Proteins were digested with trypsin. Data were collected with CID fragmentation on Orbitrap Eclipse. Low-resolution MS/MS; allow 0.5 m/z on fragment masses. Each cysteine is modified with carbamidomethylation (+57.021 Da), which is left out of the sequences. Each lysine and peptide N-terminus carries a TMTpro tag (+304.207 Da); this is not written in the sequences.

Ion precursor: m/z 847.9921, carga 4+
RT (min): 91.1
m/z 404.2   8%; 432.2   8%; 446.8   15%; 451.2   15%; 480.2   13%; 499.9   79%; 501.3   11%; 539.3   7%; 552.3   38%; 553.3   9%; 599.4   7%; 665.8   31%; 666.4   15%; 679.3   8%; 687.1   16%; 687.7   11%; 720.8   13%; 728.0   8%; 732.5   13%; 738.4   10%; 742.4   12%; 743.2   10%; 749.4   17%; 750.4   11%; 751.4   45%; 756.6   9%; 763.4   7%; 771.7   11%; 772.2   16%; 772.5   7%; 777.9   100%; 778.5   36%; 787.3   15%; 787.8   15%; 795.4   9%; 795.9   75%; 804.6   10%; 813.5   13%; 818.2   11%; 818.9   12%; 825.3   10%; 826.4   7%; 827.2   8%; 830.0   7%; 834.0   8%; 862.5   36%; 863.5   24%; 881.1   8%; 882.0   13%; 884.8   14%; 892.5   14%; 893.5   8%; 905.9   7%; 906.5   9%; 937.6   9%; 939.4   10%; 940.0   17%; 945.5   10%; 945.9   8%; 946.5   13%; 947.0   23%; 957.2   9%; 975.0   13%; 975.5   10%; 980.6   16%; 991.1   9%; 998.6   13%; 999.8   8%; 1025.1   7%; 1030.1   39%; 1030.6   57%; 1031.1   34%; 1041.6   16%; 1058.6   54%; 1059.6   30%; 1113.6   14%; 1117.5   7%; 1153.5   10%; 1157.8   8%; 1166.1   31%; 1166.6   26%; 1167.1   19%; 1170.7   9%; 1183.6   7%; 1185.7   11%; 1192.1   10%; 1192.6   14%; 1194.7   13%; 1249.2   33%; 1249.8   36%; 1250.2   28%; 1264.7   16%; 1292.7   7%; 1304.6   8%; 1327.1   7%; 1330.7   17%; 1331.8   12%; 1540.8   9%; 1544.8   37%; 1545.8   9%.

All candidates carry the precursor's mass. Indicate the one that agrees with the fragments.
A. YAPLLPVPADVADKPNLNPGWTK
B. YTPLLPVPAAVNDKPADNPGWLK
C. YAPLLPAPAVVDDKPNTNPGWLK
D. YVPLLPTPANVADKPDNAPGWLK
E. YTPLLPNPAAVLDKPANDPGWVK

The answer is YAPLLPVPADVADKPNLNPGWTK, option A.

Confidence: confident, 99%
Identified fragments: 446.8 (y5++), 451.2 (y1), 539.3 (b2), 552.3 (y2), 553.3 (y2 isotope), 665.8 (y9++), 720.8 (b11++), 738.4 (y3), 749.4 (b4), 750.4 (b4 isotope), 756.6 (b12++), 777.9 (y16+++), 795.4 (y4), 862.5 (b5), 863.5 (b5 isotope), 881.1 (y19+++), 882.0 (y10++), 892.5 (y5), 893.5 (y5 isotope), 940.0 (y11++), 975.0 (y12++), 1030.1 (b14++), 1058.6 (b7), 1059.6 (b7 isotope), 1117.5 (y15++), 1166.1 (y16++), 1192.1 (b17++), 1249.2 (b18++), 1264.7 (y18++), 1330.7 (y9), 1331.8 (y9 isotope)